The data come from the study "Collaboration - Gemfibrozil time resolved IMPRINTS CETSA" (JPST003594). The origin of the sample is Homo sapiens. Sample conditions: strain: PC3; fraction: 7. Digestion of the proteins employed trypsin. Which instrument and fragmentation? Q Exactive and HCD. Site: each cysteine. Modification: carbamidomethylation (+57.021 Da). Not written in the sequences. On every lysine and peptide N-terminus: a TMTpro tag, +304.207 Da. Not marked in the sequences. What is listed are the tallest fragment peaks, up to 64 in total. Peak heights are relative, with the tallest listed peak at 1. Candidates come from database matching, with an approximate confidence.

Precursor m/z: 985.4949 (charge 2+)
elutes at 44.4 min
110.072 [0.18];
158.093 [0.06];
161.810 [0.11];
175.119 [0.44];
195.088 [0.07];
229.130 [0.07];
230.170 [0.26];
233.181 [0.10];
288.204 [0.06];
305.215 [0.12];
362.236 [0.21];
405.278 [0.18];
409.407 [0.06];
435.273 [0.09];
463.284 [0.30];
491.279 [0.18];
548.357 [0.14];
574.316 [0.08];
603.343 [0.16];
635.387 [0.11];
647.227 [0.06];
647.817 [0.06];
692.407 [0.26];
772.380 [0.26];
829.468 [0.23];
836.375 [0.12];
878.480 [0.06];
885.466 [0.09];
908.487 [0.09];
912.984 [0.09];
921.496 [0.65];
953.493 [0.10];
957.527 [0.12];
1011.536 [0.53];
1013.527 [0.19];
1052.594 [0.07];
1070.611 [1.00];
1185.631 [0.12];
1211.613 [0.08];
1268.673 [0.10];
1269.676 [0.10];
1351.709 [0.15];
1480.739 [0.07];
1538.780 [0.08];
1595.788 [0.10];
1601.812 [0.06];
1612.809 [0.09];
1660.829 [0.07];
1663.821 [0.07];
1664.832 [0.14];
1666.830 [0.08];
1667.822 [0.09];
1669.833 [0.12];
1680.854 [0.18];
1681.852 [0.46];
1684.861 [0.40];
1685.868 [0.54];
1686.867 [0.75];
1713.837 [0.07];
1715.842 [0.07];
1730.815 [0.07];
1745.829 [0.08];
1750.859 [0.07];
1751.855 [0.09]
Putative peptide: GEM(ox)M(ox)DLQHGSLFLR
Reliability: 99%
PTMs: oxidation on M3 and oxidation on M4
Calculated mass: 1968.9722 Da
Cleavages seen: 12 of 13
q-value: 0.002
Protein match: L-lactate dehydrogenase A chain (LDHA, P00338)
Measured neutral mass: 1968.975 Da
Labelled peaks:
m/z 175.119: y1
m/z 288.204: y2
m/z 435.273: y3
m/z 548.357: y4
m/z 635.387: y5
m/z 692.407: y6
m/z 829.468: y7
m/z 957.527: y8
m/z 1070.611: y9
m/z 1185.631: y10
m/z 362.236: b1
m/z 491.279: b2
m/z 158.093: y1-NH3
m/z 1052.594: y9-H2O
m/z 1268.673: y11-CH4SO
m/z 574.316: b3-CH4SO
m/z 836.375: b5-CH4SO
m/z 463.284: a2
m/z 953.493: precursor-CH4SO++
m/z 110.072: immonium H
m/z 305.215: intact tag
m/z 1269.676: y11-CH4SO isotope